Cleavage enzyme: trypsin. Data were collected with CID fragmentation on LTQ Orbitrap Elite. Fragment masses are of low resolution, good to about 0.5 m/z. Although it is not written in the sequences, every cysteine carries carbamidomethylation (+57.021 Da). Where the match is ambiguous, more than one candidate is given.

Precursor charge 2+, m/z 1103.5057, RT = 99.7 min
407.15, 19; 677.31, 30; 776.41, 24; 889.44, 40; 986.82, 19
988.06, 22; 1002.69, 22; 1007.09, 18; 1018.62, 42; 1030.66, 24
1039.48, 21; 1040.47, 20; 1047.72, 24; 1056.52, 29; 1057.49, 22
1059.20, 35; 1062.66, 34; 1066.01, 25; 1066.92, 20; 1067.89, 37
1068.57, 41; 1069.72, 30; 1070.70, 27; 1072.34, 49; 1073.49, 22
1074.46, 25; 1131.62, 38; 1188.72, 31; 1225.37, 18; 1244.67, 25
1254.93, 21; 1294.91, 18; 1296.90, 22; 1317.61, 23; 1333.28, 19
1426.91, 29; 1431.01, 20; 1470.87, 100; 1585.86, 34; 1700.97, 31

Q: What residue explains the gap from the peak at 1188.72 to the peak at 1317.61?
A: With a residue mass of 129.04, glutamate (E) matches the gap of 128.89.

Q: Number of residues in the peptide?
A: Number of residues: 18.

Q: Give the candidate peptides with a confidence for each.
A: CDMVDDPELLELVEMEIR 99%

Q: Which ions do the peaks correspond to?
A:
677.31 → y5
776.41 → y6
889.44 → y7
1018.62 → y8
1131.62 → y9
1244.67 → y10
1470.87 → y12
1585.86 → y13
1700.97 → y14
407.15 → b3
1188.72 → b10
1317.61 → b11

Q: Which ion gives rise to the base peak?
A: It is y12 at m/z 1470.87: the last 12 residues (PELLELVEMEIR), charge 1+.